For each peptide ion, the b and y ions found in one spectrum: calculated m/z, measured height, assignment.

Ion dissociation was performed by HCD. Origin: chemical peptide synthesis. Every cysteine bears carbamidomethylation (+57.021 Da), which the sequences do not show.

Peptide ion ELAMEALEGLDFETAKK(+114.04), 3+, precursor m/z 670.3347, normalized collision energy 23
243.13	20	b2
261.16	10	y1
281.17	1	y4++
314.17	12	b3
345.69	2	y5++
389.25	6	y2
419.23	8	y6++
445.21	4	b4
460.29	10	y3
476.74	7	y7++
533.28	3	y8++
561.34	29	y4
561.79	25	y9++
574.25	5	b5
626.31	33	y10++
645.29	10	b6
682.86	46	y11++
690.38	22	y5
718.38	80	y12++
758.38	6	b7
782.90	100	y13++
837.45	15	y6
848.42	49	y14++
874.92	5	b16++
883.94	72	y15++
887.42	6	b8
940.48	3	y16++
944.44	8	b9
952.47	21	y7
1057.52	2	b10
1065.56	3	y8
1122.58	7	y9
1172.55	6	b11
1251.62	3	y10

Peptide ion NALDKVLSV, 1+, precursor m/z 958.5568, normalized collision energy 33
186.09	46	b2
205.12	2	y2
299.17	55	b3
414.20	44	b4
542.29	20	b5
545.37	9	y5
641.36	100	b6
660.39	5	y6
754.45	29	b7
773.48	2	y7
841.48	6	b8

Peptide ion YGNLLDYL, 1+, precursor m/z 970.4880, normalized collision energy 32
221.09	12	b2
295.17	11	y2
335.14	100	b3
448.22	32	b4
561.30	9	b5
676.33	8	b6
839.39	3	b7

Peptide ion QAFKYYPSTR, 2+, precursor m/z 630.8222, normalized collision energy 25
175.12	8	y1
200.10	23	b2
276.17	23	y2
347.17	26	b3
363.20	2	y3
457.74	13	y7++
460.25	53	y4
475.27	6	b4
531.27	39	y8++
566.79	16	y9++
623.31	77	y5
638.33	9	b5
786.38	100	y6
801.39	8	b6
914.47	35	y7
1061.54	33	y8
1086.53	1	b9
1132.58	2	y9

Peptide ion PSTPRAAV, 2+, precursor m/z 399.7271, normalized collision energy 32
118.09	5	y1
185.09	10	b2
189.12	3	y2
257.16	2	y5++
341.19	2	b7++
416.26	2	y4
513.31	38	y5
610.33	3	b6
614.36	31	y6
681.37	3	b7
701.39	100	y7

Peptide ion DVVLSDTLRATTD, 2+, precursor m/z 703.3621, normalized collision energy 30
134.04	20	y1
215.10	100	b2
235.09	27	y2
314.17	82	b3
427.26	13	b4
563.28	15	y5
676.36	12	y6
777.41	23	y7
892.44	32	y8
979.47	98	y9
999.55	10	b9
1092.55	70	y10
1171.63	9	b11
1191.62	18	y11

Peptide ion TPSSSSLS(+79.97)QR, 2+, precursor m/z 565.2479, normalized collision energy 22
175.12	16	y1
199.11	54	b2
286.14	10	b3
303.18	31	y2
373.17	15	b4
460.20	16	b5
466.20	23	y8++
470.18	16	y3
514.72	100	y9++
547.24	35	b6
583.26	8	y4
660.32	10	b7
670.29	20	y5
757.32	29	y6
844.36	26	y7
931.39	64	y8